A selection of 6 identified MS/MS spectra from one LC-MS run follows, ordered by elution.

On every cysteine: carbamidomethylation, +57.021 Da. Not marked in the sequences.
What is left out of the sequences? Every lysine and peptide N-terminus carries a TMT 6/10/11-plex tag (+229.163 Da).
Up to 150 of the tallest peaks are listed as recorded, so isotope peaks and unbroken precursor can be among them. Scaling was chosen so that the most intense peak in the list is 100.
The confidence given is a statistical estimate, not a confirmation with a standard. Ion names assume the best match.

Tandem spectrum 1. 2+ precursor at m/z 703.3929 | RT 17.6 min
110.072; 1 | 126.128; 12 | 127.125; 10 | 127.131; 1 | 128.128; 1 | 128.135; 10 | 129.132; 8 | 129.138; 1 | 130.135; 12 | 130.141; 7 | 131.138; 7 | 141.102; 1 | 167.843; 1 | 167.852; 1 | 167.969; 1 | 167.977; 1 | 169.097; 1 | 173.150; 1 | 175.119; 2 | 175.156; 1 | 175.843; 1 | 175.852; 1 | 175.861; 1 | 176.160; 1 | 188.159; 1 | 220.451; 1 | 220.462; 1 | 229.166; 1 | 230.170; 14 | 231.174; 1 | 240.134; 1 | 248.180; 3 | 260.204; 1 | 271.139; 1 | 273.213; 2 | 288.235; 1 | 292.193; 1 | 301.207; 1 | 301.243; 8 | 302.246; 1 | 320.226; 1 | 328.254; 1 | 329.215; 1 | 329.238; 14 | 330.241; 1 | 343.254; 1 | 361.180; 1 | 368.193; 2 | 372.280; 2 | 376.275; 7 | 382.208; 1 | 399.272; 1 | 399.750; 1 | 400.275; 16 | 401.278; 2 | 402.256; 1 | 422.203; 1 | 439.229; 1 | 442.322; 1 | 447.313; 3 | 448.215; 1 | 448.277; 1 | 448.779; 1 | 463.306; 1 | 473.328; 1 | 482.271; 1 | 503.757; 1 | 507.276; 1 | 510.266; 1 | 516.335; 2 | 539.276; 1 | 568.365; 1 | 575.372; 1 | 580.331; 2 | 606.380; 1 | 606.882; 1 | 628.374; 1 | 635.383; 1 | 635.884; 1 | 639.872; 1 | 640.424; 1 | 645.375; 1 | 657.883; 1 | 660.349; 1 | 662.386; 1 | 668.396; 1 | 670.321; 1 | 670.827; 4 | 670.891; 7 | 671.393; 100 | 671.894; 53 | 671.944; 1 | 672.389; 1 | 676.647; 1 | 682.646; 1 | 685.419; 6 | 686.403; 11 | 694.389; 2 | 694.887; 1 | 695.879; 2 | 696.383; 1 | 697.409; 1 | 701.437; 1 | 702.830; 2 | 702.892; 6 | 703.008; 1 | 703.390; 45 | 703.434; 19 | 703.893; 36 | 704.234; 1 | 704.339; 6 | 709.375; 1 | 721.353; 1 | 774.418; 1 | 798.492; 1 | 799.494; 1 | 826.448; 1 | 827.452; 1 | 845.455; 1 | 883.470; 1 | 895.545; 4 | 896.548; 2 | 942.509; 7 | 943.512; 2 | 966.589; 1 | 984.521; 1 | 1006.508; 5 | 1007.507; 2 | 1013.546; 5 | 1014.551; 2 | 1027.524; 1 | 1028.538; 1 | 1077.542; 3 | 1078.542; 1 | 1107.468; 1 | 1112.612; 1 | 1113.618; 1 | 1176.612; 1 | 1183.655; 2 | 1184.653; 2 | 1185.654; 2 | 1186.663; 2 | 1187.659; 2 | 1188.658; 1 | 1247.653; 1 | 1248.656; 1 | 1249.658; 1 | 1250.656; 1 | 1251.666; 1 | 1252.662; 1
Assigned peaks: y(1) at 376.28 | y(3) at 580.33 | y(4) at 709.38 | y(7) at 1006.51 | y(7)^2+ at 503.76 | y(8) at 1077.54 | y(8)^2+ at 539.28 | b(1) at 329.24 | b(2) at 400.28 | b(4) at 568.37 | b(5) at 697.41 | b(6) at 826.45 | b(7) at 883.47 | y(3)-CH4SO at 516.34 | y(4)-CH4SO at 645.38 | y(5)-CH4SO at 774.42 | y(6)-CH4SO at 845.46 | y(7)-CH4SO at 942.51 | y(8)-CH4SO at 1013.55 | y(8)-CH4SO^2+ at 507.28 | a(1) at 301.24 | a(2) at 372.28 | precursor-CH4SO^2+ at 671.39 | precursor-H2O^2+ at 694.39 | precursor^2+ at 703.39 | int(APA) at 240.13 | tag ion at 230.17 | reporter ion at 126.13 | reporter ion at 127.13 | reporter ion at 127.13 | reporter ion at 128.13 | reporter ion at 128.14 | reporter ion at 129.13 | reporter ion at 129.14 | reporter ion at 130.14 | reporter ion at 130.14 | reporter ion at 131.14 | tag ion iso1 at 231.17 | a(1) iso1 at 302.25 | b(1) iso1 at 330.24 | b(2) iso1 at 401.28 | precursor-CH4SO^2+ iso1 at 671.89 | precursor-CH4SO^2+ iso2 at 672.39 | precursor-H2O^2+ iso1 at 694.89 | precursor^2+ iso1 at 703.89 | b(6) iso1 at 827.45 | y(7)-CH4SO iso1 at 943.51 | y(7) iso1 at 1007.51 | y(8)-CH4SO iso1 at 1014.55 | y(8) iso1 at 1078.54
Ranked matches:
1. VAPAEEGM[Oxidation]K | 0.99
Mass error: +1.7 ppm
Backbone bonds with an ion: 7 of 8
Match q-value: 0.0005
Residues whose order the peaks leave open: P3-A4

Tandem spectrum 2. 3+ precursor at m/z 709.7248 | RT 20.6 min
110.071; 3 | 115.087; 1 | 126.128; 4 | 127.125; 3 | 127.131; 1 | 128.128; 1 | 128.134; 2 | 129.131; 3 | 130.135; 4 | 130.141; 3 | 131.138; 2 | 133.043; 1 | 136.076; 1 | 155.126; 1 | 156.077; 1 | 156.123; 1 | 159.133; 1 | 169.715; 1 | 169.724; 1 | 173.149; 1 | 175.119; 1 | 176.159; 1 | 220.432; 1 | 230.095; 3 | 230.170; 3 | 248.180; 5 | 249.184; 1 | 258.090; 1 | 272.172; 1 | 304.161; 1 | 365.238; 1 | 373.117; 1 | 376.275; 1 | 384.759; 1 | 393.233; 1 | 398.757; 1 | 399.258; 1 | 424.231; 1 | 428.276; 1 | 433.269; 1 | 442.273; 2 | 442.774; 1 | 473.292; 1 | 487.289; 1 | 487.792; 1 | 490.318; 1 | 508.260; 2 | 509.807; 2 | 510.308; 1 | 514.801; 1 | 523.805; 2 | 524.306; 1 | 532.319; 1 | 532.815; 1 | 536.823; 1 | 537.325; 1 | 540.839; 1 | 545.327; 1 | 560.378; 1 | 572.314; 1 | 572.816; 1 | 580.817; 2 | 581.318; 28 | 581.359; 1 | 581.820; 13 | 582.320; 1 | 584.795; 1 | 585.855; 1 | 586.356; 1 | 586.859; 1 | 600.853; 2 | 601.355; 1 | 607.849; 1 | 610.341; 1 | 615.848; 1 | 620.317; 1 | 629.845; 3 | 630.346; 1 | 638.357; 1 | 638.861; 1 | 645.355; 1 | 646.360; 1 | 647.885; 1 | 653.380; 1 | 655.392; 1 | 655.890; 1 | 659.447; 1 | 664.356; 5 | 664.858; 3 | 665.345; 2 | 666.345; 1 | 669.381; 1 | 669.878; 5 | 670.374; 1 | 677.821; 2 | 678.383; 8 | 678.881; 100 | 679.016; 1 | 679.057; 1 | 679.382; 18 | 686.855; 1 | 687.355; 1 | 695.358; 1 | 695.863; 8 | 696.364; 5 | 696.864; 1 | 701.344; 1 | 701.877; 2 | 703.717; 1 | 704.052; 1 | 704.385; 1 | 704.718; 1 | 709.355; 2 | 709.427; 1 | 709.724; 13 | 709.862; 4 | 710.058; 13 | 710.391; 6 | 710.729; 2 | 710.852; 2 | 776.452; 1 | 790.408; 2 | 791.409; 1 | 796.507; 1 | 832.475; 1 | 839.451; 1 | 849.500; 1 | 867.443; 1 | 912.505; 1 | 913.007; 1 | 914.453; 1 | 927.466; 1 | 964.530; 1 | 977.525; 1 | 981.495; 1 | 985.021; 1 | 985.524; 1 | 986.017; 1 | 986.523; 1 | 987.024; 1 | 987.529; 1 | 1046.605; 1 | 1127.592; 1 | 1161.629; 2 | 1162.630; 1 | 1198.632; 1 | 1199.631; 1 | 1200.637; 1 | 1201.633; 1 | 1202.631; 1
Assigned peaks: y(1) at 175.12 | y(2) at 304.16 | y(6) at 790.41 | y(7) at 927.47 | b(4)^2+ at 487.29 | b(5)^2+ at 536.82 | b(6)^2+ at 600.85 | b(7)^2+ at 669.38 | b(11)^2+ at 912.51 | precursor-H2O^3+ at 703.72 | precursor-NH3^3+ at 704.05 | precursor^3+ at 709.72 | H immonium at 110.07 | tag ion at 230.17 | reporter ion at 126.13 | reporter ion at 127.13 | reporter ion at 127.13 | reporter ion at 128.13 | reporter ion at 128.13 | reporter ion at 129.13 | reporter ion at 130.14 | reporter ion at 130.14 | reporter ion at 131.14 | b(4)^2+ iso1 at 487.79 | b(5)^2+ iso1 at 537.33 | b(6)^2+ iso1 at 601.36 | precursor-NH3^3+ iso1 at 704.39 | precursor-NH3^3+ iso2 at 704.72 | precursor^3+ iso1 at 710.06 | precursor^3+ iso2 at 710.39 | precursor^3+ iso3 at 710.73 | y(6) iso1 at 791.41 | b(11)^2+ iso1 at 913.01
Ranked matches:
1. KQEEVQHPFLEER | 0.90
Mass error: -0.0 ppm
Backbone bonds with an ion: 6 of 12
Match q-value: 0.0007
Residues whose order the peaks leave open: K1-E4, P8-E11

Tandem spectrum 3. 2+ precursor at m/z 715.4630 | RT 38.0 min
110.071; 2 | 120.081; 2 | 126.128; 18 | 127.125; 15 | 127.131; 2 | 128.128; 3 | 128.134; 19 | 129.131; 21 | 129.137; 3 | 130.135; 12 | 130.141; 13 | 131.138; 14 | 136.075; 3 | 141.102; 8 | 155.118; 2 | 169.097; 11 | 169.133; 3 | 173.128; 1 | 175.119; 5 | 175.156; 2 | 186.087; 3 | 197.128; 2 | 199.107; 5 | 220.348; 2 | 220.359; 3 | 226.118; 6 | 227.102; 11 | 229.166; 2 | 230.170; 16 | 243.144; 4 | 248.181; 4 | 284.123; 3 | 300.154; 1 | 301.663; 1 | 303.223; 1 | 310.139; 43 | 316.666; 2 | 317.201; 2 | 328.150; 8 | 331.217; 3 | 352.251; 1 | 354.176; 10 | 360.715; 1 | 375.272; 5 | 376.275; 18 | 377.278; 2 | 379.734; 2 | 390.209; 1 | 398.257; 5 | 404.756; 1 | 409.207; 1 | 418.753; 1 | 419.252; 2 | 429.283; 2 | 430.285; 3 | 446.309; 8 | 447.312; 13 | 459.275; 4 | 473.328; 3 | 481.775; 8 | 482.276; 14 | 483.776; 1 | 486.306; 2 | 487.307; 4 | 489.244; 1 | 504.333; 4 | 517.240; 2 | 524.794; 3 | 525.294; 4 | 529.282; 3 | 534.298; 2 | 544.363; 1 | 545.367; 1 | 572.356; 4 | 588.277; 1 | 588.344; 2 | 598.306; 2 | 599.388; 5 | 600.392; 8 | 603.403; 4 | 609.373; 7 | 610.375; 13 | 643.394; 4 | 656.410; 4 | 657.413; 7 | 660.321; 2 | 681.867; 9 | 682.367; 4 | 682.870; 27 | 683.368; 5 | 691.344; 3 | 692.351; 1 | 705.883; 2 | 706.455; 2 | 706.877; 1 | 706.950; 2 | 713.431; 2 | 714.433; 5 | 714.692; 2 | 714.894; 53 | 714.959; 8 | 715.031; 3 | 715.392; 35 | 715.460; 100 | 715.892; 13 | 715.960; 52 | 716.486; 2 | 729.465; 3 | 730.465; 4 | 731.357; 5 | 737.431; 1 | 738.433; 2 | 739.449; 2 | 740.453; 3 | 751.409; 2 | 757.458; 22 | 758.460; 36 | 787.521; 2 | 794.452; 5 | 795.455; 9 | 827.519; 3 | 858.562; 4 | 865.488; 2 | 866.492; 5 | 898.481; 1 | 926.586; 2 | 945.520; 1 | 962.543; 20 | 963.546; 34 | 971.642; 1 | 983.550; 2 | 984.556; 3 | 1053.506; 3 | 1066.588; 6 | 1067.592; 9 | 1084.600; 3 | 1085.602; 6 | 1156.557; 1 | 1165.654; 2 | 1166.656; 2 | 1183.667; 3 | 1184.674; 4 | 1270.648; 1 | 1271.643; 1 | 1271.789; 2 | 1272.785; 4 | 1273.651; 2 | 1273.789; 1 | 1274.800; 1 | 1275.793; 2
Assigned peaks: y(1) at 376.28 | y(2) at 504.33 | y(3) at 603.40 | y(5) at 787.52 | y(6) at 858.56 | y(7) at 971.64 | b(1) at 331.22 | b(2) at 459.28 | b(3) at 572.36 | b(4) at 643.39 | b(6) at 827.52 | b(7) at 926.59 | y(2)-NH3 at 487.31 | a(1) at 303.22 | a(3) at 544.36 | precursor-H2O^2+ at 706.46 | precursor-NH3^2+ at 706.95 | precursor^2+ at 715.46 | tag ion at 230.17 | reporter ion at 126.13 | reporter ion at 127.13 | reporter ion at 127.13 | reporter ion at 128.13 | reporter ion at 128.13 | reporter ion at 129.13 | reporter ion at 129.14 | reporter ion at 130.14 | reporter ion at 130.14 | reporter ion at 131.14 | y(1) iso1 at 377.28 | precursor^2+ iso1 at 715.96
Ranked matches:
1. TQIAALVQK | 0.90
Mass error: +3.1 ppm
Backbone bonds with an ion: 7 of 8
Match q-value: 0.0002
Residues whose order the peaks leave open: A5-L6
Another precursor seems to contribute: SIGIGTPETVPAGQYAK/3 at m/z 716.41, with b(2) at 430.29 | y(2) at 447.31 | b(4) at 600.39 | y(3) at 610.38 | b(5) at 657.41 | y(4) at 738.43 | b(6) at 758.46 | y(5) at 795.46 | y(6) at 866.49 | y(7) at 963.55 | b(8) at 984.56 | b(9) at 1085.60 | b(10) at 1184.67

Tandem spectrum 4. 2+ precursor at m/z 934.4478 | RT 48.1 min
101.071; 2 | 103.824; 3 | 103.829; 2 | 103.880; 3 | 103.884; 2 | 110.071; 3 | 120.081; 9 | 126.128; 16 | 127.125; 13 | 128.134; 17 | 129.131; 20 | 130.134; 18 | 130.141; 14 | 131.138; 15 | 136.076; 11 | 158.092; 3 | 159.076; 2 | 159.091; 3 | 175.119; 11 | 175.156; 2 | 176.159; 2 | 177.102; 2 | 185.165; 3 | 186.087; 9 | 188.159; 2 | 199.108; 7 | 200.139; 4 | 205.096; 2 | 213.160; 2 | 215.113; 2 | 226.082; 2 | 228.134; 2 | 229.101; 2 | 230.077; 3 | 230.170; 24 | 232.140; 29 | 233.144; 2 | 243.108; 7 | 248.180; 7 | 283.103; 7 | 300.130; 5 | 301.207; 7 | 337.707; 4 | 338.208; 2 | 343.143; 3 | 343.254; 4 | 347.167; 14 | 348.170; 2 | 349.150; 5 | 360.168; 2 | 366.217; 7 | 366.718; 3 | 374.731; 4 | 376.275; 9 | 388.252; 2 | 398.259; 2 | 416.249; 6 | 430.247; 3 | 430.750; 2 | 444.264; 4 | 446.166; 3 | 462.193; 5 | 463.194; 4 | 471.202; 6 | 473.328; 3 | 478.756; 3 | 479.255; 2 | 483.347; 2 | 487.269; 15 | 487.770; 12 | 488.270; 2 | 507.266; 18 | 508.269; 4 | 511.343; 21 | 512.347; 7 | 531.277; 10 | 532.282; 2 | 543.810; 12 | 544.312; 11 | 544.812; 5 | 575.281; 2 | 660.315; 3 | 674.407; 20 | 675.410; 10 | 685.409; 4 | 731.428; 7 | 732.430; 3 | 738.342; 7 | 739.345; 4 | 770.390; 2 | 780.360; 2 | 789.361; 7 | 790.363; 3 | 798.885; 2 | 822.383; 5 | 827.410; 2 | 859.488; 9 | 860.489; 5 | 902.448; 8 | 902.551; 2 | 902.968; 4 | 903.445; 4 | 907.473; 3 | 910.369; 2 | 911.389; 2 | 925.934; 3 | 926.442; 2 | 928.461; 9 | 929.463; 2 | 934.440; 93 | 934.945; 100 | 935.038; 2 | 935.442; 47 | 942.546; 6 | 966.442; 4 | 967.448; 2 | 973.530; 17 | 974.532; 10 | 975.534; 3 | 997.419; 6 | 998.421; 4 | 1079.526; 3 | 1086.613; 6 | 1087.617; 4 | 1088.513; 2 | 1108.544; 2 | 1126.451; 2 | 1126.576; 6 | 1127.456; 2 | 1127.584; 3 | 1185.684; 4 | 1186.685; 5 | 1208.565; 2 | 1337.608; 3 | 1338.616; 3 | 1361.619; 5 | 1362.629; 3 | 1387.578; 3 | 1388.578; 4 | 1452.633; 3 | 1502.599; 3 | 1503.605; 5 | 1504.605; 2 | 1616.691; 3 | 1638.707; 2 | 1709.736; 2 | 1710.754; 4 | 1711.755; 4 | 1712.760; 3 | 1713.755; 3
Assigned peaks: y(1) at 175.12 | y(4) at 507.27 | y(7) at 780.36 | y(8) at 966.44 | y(9) at 1079.53 | y(10) at 1208.57 | y(11) at 1337.61 | y(12) at 1452.63 | b(1) at 416.25 | b(2) at 531.28 | b(3) at 660.32 | b(4) at 789.36 | b(5) at 902.45 | b(6) at 1088.51 | b(9) at 1361.62 | y(1)-NH3 at 158.09 | a(1) at 388.25 | precursor-NH3^2+ at 925.93 | precursor^2+ at 934.44 | F immonium at 120.08 | W immonium at 159.09 | tag ion at 230.17 | reporter ion at 126.13 | reporter ion at 127.13 | reporter ion at 128.13 | reporter ion at 129.13 | reporter ion at 130.13 | reporter ion at 130.14 | reporter ion at 131.14 | y(4) iso1 at 508.27 | b(2) iso1 at 532.28 | b(4) iso1 at 790.36 | b(5) iso1 at 903.45 | precursor-NH3^2+ iso1 at 926.44 | precursor^2+ iso1 at 934.95 | precursor^2+ iso2 at 935.44 | y(8) iso1 at 967.45 | y(11) iso1 at 1338.62 | b(9) iso1 at 1362.63
Ranked matches:
1. WDEEIWASDFNAR | 0.99
Mass error: +3.8 ppm
Backbone bonds with an ion: 8 of 12
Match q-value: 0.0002
Residues whose order the peaks leave open: A7-D9, F10-A12

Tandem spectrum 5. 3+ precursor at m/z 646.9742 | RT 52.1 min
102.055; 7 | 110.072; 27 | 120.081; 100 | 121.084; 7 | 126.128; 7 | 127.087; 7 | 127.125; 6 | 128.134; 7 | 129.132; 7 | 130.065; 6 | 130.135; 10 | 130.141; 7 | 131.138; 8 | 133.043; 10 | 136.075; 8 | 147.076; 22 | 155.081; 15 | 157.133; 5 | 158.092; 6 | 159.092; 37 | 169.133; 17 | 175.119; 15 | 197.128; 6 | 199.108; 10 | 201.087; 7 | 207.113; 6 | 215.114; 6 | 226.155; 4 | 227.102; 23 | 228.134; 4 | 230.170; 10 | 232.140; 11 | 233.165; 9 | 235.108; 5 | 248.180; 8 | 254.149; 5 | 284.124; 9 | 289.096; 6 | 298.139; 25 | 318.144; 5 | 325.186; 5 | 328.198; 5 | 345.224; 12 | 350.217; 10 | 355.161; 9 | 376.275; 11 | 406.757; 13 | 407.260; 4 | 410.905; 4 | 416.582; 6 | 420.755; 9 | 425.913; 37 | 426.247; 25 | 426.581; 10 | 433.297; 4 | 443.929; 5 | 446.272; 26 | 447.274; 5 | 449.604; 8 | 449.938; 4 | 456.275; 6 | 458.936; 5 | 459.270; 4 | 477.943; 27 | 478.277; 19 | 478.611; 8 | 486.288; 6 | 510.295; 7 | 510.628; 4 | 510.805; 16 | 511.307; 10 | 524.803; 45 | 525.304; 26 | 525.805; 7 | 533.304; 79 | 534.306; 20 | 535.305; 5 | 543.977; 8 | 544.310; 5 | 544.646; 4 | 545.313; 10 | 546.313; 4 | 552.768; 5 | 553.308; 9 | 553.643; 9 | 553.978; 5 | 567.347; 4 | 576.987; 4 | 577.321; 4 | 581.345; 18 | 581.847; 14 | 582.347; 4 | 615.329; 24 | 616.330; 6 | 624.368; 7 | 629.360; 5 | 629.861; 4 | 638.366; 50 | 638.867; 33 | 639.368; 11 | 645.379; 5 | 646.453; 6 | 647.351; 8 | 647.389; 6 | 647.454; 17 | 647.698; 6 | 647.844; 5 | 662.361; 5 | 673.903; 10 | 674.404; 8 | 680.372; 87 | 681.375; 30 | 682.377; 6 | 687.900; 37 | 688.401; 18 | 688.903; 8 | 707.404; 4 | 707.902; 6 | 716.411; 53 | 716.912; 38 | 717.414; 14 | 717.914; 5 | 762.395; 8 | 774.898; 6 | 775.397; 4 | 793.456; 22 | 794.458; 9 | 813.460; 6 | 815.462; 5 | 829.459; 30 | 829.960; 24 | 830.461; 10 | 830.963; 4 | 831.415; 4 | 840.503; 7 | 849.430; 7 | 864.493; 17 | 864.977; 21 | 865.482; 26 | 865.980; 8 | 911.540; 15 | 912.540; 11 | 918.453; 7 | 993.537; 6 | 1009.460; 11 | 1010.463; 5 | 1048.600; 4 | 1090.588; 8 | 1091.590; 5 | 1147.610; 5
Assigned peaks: y(2) at 147.08 | b(3) at 486.29 | b(4) at 615.33 | b(5) at 762.40 | b(6) at 849.43 | b(7) at 1009.46 | y(3)-H2O at 228.13 | y(4)-H2O at 325.19 | b(6)-H2O at 831.42 | E immonium at 102.06 | F immonium at 120.08 | C(cam) immonium at 133.04 | W immonium at 159.09 | tag ion at 230.17 | reporter ion at 126.13 | reporter ion at 127.13 | reporter ion at 128.13 | reporter ion at 129.13 | reporter ion at 130.14 | reporter ion at 130.14 | reporter ion at 131.14 | F immonium iso1 at 121.08 | b(4) iso1 at 616.33 | b(7) iso1 at 1010.46
Ranked matches:
1. ANAEFSCWLCAGPVAG | 0.90
Mass error: +2.1 ppm
Backbone bonds with an ion: 6 of 15
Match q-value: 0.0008
Residues whose order the peaks leave open: A1-A3, W8-V14, A15-G16

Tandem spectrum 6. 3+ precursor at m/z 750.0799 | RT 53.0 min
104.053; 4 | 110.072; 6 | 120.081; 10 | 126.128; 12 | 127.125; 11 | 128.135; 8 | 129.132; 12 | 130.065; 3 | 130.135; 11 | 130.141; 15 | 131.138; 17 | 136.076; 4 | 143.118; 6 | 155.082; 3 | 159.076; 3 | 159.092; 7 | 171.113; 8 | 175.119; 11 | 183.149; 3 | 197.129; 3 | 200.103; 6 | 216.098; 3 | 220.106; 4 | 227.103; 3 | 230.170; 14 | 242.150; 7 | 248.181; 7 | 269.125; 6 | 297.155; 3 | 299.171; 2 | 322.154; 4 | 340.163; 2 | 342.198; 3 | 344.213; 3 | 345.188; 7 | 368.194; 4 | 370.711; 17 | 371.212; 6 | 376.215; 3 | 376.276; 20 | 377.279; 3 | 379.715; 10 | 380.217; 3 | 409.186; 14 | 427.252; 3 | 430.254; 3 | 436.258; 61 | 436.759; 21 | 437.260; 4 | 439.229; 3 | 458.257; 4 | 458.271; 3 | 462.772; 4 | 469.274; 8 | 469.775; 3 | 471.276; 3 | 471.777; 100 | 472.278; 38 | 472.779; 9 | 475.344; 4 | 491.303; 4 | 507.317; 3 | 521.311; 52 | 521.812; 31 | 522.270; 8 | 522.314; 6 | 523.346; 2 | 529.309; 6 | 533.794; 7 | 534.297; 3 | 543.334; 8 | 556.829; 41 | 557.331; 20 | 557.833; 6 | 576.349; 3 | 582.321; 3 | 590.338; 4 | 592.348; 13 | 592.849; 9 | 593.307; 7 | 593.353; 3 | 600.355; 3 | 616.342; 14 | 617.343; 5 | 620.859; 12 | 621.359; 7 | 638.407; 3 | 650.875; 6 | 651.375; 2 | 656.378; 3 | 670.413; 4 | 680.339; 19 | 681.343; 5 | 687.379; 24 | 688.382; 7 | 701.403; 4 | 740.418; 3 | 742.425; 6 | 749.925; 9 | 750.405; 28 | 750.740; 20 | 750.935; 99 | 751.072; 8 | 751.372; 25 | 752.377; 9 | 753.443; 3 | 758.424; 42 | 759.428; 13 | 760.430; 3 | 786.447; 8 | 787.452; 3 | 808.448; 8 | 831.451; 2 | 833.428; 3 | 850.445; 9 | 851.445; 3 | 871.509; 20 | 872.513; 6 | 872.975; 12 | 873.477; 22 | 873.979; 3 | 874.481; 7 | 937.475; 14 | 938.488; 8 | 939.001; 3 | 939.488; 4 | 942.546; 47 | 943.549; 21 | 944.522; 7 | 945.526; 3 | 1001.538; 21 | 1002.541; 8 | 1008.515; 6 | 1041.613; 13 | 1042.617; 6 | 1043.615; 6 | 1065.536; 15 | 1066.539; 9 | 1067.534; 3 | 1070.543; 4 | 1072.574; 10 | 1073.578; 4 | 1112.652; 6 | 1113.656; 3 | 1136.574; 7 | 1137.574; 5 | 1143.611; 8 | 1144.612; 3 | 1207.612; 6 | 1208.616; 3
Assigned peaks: y(1) at 175.12 | y(2) at 322.15 | y(3) at 409.19 | y(4) at 522.27 | y(5) at 593.31 | y(5)^2+ at 297.16 | y(6) at 680.34 | y(8) at 850.45 | y(9) at 937.48 | y(10) at 1008.52 | y(11) at 1065.54 | y(12) at 1136.57 | y(13) at 1207.61 | b(2) at 430.25 | b(3) at 543.33 | b(4) at 600.36 | b(5) at 701.40 | b(6) at 758.42 | b(7) at 871.51 | b(8) at 942.55 | b(9) at 1041.61 | b(10) at 1112.65 | y(3)-CH4SO at 345.19 | y(4)-CH4SO at 458.27 | y(5)-CH4SO at 529.31 | y(6)-CH4SO at 616.34 | y(7)-CH4SO at 687.38 | y(8)-CH4SO at 786.45 | y(9)-CH4SO at 873.48 | y(10)-CH4SO at 944.52 | y(11)-CH4SO at 1001.54 | y(12)-CH4SO at 1072.57 | y(13)-CH4SO at 1143.61 | b(6)-H2O at 740.42 | int(AAG) at 200.10 | int(GTG) at 216.10 | int(ALG) at 242.15 | int(VAAG) at 299.17 | M immonium at 104.05 | tag ion at 230.17 | reporter ion at 126.13 | reporter ion at 127.13 | reporter ion at 128.14 | reporter ion at 129.13 | reporter ion at 130.14 | reporter ion at 130.14 | reporter ion at 131.14 | y(6)-CH4SO iso1 at 617.34 | y(6) iso1 at 681.34 | y(7)-CH4SO iso1 at 688.38 | b(6) iso1 at 759.43 | b(6) iso2 at 760.43 | y(8)-CH4SO iso1 at 787.45 | y(8) iso1 at 851.45 | b(7) iso1 at 872.51 | y(9)-CH4SO iso1 at 874.48 | b(8) iso1 at 943.55 | y(10)-CH4SO iso1 at 945.53 | y(11)-CH4SO iso1 at 1002.54 | b(9) iso1 at 1042.62 | b(9) iso2 at 1043.62 | y(11) iso1 at 1066.54 | y(11) iso2 at 1067.53 | y(12)-CH4SO iso1 at 1073.58 | b(10) iso1 at 1113.66 | y(12) iso1 at 1137.57 | y(13)-CH4SO iso1 at 1144.61 | y(13) iso1 at 1208.62
Ranked matches:
1. EALGTGLAVAAGASVASALSM[Oxidation]R | 0.99
Mass error: +3.7 ppm
Backbone bonds with an ion: 19 of 21
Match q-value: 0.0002
Residues whose order the peaks leave open: E1-A2, V15-A16

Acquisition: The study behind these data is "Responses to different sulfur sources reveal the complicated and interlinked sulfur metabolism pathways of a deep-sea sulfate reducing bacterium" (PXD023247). Biological source: Oceanidesulfovibrio marinus. A sulfate-reducing bacterium isolated from deep-sea cold seep sediment was grown in sulfate-reducing medium with different added sulfur sources (sulfate, thiosulfate, sulfite, sulfide) or incubated in situ at a cold seep versus the laboratory, and its proteome was compared by TMT-labelled quantitative proteomics. The runs are high-pH reverse-phase fractions of a pooled TMT-labelled peptide mixture. The sample: run type: fraction series; strain: CS1; material: cells. The peptides result from digestion with trypsin. The measurements used Q Exactive Plus as the mass spectrometer and HCD for fragmentation.